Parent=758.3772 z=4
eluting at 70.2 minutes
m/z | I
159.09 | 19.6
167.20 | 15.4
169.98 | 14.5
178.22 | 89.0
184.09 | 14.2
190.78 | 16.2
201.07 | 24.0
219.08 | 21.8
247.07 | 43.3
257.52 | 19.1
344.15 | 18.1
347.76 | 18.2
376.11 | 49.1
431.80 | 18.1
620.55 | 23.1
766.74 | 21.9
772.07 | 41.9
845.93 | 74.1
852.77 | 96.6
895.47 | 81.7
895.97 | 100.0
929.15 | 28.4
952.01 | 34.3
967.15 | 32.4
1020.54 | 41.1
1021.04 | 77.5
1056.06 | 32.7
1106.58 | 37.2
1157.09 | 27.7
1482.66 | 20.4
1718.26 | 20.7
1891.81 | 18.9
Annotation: 845.93 (y(15)++), 895.47 (y(16)++ +V), 952.01 (y(17)++ +I), 1020.54 (y(18)++ +H), 1056.06 (y(19)++ +A), 1106.58 (y(20)++ +T), 1157.09 (y(21)++ +T), 852.77 (y(23)+++ +GW), 967.15 (y(26)+++ +DEV), 247.07 (b(2) +MD), 376.11 (b(3) +E), 219.08 (a(2)), 344.15 (int. DEV), 159.09 (imm W), 895.97 (y(16)++ iso1), 1021.04 (y(18)++ iso1)
Ranked matches: {"MDEVGWTTAHIVGNSLGGWVAFELERR": 0.90}
Elemental formula: C135H204N38O40S | Mass error: -0.7 ppm | Backbone bonds with an ion: 11 of 26 | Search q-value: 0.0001 | Organism: Mycolicibacterium smegmatis | Neutral mass: 3029.480 Da

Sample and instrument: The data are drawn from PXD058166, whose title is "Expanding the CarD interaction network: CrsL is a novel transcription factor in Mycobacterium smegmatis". The sample was prepared from Mycolicibacterium smegmatis. Sample conditions: material: cells; genotype: ApeB-FLAG; treatment: anhydrotetracycline induction; dose: 10 ng/mL anhydrotetracycline; time: stationary phase (24 h); medium: Middlebrook 7H9 with 0.2% glycerol and 0.05% Tween 80; extract: anti-FLAG immunoprecipitation eluate. Digestion enzyme: trypsin. MS/MS on Orbitrap Fusion Lumos, fragmentation by HCD.